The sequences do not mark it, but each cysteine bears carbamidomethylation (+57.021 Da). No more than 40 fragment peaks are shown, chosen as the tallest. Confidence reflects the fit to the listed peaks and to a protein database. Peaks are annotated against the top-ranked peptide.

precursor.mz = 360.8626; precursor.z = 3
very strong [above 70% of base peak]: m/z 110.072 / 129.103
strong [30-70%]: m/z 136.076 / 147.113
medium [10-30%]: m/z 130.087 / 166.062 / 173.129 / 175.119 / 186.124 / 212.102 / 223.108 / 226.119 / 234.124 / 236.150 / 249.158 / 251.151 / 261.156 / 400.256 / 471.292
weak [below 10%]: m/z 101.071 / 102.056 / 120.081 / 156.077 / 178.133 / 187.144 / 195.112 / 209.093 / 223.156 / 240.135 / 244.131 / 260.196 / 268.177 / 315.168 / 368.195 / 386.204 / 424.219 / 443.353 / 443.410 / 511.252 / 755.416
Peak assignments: 147.113 = y1, 261.156 = y2, 424.219 = y3, 511.252 = y4, 386.204 = b4, 129.103 = y1-H2O, 130.087 = y1-NH3, 244.131 = y2-NH3, 240.135 = b3-NH3, 368.195 = b4-H2O, 101.071 = a2, 315.168 = GKE internal, 102.056 = Imm-E, 136.076 = Imm-Y
Candidate: AGKEIASYNK, probability 0.99
Modifications: none
Calculated mass: 1079.5611 Da
Mass error: +4.5 ppm
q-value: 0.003
Residues whose order the peaks leave open: A1-E4, I5-A6

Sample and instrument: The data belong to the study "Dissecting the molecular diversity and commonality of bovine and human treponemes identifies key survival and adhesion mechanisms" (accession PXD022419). Experimental condition: material: cell pellet. Protease used: trypsin. Instrument: Q Exactive.